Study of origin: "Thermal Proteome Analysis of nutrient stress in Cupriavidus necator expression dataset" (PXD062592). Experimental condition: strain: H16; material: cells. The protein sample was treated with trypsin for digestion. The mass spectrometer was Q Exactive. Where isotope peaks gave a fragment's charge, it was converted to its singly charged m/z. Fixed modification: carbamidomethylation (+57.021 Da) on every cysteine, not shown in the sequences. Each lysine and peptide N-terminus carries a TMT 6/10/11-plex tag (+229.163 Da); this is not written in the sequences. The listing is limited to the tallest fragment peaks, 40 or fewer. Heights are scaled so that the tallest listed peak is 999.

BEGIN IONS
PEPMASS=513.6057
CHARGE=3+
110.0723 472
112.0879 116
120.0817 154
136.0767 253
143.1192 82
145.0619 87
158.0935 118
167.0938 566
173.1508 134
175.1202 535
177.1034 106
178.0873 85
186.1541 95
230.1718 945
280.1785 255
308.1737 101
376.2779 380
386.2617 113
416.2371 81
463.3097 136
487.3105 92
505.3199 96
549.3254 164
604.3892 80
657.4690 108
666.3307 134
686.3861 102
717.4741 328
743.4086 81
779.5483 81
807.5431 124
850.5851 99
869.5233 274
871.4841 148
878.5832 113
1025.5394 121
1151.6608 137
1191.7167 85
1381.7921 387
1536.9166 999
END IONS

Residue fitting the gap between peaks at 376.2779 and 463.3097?
The two peaks differ by 87.0318; this matches serine (S), residue mass 87.0320.

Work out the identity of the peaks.
376.2779: y1 +K
463.3097: y2 +S
386.2617: b2 +VG
549.3254: b3 +Y
686.3861: b4 +H
743.4086: b5 +G
110.0723: H immonium
136.0767: Y immonium
230.1718: intact tag

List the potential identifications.
VGYHGADM(ox)SK (firm)

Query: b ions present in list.
b2, b3, b4 and b5.